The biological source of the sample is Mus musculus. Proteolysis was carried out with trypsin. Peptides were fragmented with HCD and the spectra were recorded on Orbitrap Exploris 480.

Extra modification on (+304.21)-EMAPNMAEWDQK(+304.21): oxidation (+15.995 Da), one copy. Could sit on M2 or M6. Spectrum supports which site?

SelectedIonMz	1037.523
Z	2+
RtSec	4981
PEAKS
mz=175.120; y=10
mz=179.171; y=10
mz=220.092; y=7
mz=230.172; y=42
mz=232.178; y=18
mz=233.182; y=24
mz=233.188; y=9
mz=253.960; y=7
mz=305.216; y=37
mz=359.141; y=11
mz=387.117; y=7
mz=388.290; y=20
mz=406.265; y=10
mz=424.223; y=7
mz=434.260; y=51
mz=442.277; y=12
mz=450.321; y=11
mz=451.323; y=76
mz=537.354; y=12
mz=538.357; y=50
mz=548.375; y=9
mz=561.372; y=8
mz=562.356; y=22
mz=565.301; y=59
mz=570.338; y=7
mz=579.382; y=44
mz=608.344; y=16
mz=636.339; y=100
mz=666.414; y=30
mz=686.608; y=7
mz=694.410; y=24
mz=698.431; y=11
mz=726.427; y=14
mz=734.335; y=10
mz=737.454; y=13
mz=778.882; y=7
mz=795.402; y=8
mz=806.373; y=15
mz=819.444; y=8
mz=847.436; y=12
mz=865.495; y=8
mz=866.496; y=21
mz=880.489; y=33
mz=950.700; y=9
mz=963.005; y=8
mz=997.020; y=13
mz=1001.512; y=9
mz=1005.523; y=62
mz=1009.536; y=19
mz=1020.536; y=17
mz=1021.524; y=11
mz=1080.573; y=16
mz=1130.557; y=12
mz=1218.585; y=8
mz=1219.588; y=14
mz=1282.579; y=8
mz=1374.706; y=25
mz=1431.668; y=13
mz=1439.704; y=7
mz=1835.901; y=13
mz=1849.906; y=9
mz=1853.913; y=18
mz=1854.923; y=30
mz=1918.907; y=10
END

Placement on M6 fits b2 at 565.301, b3 at 636.339 and b5 at 847.436; placement on M2 does not. The modification is located at M6, i.e. (+304.21)-EMAPNM(+15.99)AEWDQK(+304.21).

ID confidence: 99%
Fragment ions:
mz,ion
451.32,y1 +K(+304.21)
579.38,y2 +Q
694.41,y3 +D
880.49,y4 +W
1009.54,y5 +E
1080.57,y6 +A
434.26,b1 +(+304.21)-E
565.30,b2 +M
636.34,b3 +A
847.44,b5 +PN
561.37,y2-H2O
562.36,y2-NH3
1374.71,y9-CH4SO
1001.51,b7-CH4SO
1130.56,b8-CH4SO
1431.67,b10-CH4SO
406.27,a1
608.34,a3
819.44,a5
1005.52,p-CH4SO++
359.14,internal PNM(+15.99)
305.22,tag ion